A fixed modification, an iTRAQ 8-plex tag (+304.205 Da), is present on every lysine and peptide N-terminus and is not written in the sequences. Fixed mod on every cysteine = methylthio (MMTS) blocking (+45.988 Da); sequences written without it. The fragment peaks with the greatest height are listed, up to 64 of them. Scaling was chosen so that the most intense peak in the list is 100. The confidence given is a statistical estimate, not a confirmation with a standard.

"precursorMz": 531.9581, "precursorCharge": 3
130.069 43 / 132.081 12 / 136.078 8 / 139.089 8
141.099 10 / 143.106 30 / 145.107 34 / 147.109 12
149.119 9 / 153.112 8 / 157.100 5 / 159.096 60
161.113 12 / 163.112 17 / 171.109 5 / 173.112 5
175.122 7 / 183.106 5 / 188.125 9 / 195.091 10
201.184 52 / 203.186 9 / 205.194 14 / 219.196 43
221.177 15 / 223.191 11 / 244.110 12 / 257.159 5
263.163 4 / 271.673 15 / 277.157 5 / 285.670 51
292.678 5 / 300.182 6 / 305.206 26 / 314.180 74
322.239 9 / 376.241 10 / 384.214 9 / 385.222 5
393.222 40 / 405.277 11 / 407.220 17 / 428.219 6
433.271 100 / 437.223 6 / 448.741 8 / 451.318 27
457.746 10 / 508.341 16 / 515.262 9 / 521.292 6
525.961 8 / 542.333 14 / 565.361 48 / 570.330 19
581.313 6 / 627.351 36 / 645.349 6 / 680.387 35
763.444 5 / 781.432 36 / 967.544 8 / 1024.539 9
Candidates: {"QHGWTDGGK": "99%"}
PTMs: only the fixed ones
Molecular formula: C56[13C]14H108N20[15N]2O20
Monoisotopic mass: 1592.8521 Da
Bonds covered: 8 of 8
Precursor neutral mass: 1592.852 Da
Residues whose order the peaks leave open: none
Peaks accounted for: [(433.271, "b1"), (314.180, "b3++"), (285.670, "b2++"), (565.361, "y3"), (627.351, "b3"), (781.432, "y5"), (680.387, "y4"), (451.318, "y1"), (570.330, "b2"), (407.220, "b4++"), (508.341, "y2"), (542.333, "a2"), (244.110, "internal-GW"), (405.277, "a1"), (457.746, "b5++"), (515.262, "b6++"), (1024.539, "y7"), (448.741, "b5-H2O++"), (525.961, "prec-H2O+++"), (277.157, "b2-NH3++")]

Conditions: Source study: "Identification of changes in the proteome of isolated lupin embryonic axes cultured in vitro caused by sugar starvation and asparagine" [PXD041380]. Species in the dataset: Lupinus albus and Lupinus mutabilis. The sample: material: embryonic axes; time: 96 h in vitro culture; medium: Heller medium. The digestion used trypsin. The experiment used Q Exactive as its mass spectrometer.